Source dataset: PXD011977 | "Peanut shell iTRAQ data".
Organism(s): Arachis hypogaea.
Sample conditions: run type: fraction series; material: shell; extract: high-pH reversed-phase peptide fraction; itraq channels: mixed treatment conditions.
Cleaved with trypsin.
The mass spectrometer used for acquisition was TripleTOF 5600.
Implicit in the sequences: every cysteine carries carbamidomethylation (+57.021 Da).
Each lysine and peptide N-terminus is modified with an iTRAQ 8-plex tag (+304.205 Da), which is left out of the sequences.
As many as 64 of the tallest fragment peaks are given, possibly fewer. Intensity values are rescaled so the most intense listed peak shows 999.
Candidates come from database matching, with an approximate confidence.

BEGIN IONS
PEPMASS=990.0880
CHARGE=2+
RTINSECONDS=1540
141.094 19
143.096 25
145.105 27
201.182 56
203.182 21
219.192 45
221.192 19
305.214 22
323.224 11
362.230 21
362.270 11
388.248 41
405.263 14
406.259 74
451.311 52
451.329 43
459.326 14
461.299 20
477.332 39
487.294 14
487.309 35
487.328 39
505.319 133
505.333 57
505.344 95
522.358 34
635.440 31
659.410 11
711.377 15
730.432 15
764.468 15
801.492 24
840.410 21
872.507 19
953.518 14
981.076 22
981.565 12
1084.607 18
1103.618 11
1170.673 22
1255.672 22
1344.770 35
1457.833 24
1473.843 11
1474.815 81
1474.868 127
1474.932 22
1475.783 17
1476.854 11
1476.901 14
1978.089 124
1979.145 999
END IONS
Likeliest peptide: TVPGAAATEIELAK
Conf.: confident
Runners-up: none
Formula: C74[13C]14H151N21[15N]2O27 | Error: +2.7 ppm | Explained intensity: 23% | Bonds covered: 10 of 13 | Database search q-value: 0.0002 | Protein match: CCT-theta (Ahy_A10g046958, A0A445B155) | Species: Arachis hypogaea
Peak identities:
- 1474.868: y_12
- 406.259: b_1
- 505.333: b_2
- 451.311: y_1
- 477.332: a_2
- 487.309: b_2-H2O
- 522.358: y_2
- 635.440: y_3
- 1457.833: b_12
- 801.492: b_6
- 981.076: precursor-H2O^2
- 305.214: cleaved tag
- 872.507: b_7
- 1084.607: b_9-H2O
- 764.468: y_4
- 730.432: b_5
- 981.565: precursor-NH3^2
- 659.410: b_4